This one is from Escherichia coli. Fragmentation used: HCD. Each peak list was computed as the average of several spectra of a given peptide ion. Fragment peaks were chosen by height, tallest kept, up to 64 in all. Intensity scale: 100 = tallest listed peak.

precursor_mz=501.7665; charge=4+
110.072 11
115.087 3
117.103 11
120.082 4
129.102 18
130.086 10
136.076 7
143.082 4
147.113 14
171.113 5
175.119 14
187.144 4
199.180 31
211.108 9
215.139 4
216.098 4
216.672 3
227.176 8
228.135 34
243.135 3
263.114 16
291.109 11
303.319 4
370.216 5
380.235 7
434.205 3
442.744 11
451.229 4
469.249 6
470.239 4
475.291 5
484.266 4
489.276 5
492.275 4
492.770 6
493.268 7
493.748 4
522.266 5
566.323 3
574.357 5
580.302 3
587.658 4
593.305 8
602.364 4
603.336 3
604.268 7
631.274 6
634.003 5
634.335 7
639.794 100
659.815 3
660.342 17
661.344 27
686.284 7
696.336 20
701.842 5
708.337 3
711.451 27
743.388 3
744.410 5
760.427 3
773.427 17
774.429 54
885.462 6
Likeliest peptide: NEHGLHARPGTM(+15.99)LVNTIK
P(correct): 0.60
Peak labels:
110.07 H immonium
129.10 y1-18
130.09 y1-17
147.11 y1
216.10 a2
475.29 y4
574.36 y5
587.66 y16^3+